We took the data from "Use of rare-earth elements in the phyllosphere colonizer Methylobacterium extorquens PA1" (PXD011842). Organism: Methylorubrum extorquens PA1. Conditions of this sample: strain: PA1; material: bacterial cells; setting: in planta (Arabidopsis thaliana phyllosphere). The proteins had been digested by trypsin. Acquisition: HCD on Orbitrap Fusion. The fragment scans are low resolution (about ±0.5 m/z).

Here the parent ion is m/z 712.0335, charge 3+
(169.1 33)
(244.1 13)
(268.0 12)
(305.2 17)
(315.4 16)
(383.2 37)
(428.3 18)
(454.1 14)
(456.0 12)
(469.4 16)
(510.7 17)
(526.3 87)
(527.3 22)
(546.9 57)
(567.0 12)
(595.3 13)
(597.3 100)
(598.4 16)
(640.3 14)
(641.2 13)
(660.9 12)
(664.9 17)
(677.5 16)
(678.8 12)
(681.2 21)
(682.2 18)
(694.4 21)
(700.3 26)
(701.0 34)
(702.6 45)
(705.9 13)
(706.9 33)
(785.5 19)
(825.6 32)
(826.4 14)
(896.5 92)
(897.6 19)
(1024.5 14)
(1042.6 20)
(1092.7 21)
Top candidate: AGDVLTEVAGEPVADLAGFFR, confident, 99%
Modifications: none; Chemical formula: C96H148N24O31; Monoisotopic mass: 2133.0742 Da; Cleavages seen: 9 of 20; Stretches of unproven order: A1-D3, V4-V8, G10-E11, P12-V13, D15-L16, F19-R21
Explained peaks: {"244.1": "b3", "305.2": "y2-NH3", "428.3": "a5", "469.4": "y3", "526.3": "y4", "527.3": "y4 isotope", "546.9": "y10++", "597.3": "y5", "598.4": "y5 isotope", "640.3": "y12++", "785.5": "b8", "825.6": "y7", "826.4": "y7 isotope", "896.5": "y8", "897.6": "y8 isotope", "1042.6": "b11", "1092.7": "y10"}